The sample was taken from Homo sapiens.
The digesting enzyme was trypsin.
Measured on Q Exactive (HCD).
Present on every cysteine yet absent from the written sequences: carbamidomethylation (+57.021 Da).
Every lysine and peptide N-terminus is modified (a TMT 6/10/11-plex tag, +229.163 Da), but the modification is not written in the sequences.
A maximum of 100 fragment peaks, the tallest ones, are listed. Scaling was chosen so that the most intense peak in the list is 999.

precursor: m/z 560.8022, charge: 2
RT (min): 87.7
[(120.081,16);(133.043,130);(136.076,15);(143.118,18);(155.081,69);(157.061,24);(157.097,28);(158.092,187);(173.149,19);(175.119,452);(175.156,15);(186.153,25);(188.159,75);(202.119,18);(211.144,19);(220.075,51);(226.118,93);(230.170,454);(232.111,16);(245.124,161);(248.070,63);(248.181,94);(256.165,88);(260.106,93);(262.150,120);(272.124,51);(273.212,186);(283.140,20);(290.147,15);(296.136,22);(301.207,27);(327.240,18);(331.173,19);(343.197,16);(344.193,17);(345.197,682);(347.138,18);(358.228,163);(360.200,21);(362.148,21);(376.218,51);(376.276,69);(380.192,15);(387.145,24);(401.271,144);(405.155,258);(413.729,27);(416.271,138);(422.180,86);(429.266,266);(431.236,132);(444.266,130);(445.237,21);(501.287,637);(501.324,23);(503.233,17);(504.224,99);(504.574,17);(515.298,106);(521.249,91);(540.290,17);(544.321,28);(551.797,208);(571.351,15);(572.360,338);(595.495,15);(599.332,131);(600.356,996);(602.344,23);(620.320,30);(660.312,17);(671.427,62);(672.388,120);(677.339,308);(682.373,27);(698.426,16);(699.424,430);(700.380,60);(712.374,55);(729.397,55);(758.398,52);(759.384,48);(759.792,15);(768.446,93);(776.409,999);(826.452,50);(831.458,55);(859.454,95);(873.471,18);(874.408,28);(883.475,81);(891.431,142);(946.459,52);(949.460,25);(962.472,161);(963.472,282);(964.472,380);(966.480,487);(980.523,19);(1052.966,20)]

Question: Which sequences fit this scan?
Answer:
#1 DVGVVCSR: confident

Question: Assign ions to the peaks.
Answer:
ion	m/z
imm C(cam)	133.043
int VG	157.097
y1-NH3+	158.092
y1+	175.119
int CS-CO	220.075
cleaved tag	230.170
int VC-CO	232.111
y2-NH3+	245.124
int CS	248.070
int VGV	256.165
int VC	260.106
y2+	262.150
b1+	345.197
int VCS	347.138
y7-NH3++	380.192
y3-NH3+	405.155
a2+	416.271
y3+	422.180
b2+	444.266
b3+	501.287
y4-NH3+	504.224
y4+	521.249
prec-H2O++	551.797
a4+	572.360
b4+	600.356
y5+	620.320
y6-NH3+	660.312
a5+	671.427
y6+	677.339
b5+	699.424
y7-H2O+	758.398
y7-NH3+	759.384
y7+	776.409
a6+	831.458
b6+	859.454

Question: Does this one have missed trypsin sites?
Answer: Count: 0.